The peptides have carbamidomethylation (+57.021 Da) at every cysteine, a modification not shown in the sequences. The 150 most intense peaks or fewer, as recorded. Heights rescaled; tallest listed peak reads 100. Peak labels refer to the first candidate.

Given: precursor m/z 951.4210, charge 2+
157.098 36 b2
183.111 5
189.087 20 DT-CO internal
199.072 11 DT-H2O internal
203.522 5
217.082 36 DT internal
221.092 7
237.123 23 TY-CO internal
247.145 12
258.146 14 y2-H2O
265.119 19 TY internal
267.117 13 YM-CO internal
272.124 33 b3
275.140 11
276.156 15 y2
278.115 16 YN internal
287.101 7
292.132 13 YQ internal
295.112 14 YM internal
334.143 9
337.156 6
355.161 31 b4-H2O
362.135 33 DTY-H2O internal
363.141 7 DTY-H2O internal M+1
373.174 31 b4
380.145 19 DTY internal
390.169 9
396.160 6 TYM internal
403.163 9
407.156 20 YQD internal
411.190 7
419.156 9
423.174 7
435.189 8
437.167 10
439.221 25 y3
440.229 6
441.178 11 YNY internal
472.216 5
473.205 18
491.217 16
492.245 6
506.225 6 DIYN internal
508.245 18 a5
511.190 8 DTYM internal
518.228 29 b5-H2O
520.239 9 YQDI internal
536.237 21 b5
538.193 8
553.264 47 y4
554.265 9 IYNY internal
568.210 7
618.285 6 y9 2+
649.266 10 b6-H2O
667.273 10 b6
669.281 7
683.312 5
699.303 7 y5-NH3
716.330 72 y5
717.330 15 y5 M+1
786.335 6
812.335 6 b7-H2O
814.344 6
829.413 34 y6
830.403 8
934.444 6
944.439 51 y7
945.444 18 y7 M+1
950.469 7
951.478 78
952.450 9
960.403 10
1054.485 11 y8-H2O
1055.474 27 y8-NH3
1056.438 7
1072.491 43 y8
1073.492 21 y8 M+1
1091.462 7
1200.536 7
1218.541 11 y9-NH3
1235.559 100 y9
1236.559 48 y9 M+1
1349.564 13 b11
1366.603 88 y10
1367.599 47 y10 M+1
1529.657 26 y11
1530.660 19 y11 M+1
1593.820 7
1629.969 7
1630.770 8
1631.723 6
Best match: GVDTYMYQDIYNYEK
ID confidence: 99%
Elemental formula: C86H120N18O29S
Calculated mass: 1900.8189 Da
Mass error: +4.5 ppm
Explained intensity: 77%
Bonds covered: 12 of 14
Neutral mass: 1900.827 Da

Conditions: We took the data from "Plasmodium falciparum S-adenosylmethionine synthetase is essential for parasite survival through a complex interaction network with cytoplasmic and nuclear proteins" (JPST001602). Experimental condition: organism: Plasmodium falciparum; strain: NF54; extract: streptavidin pull-down of biotinylated proteins; method: nanoLC-MS/MS Orbitrap Exploris 480 DDA positive mode. The protease used was trypsin. Frag. method: HCD.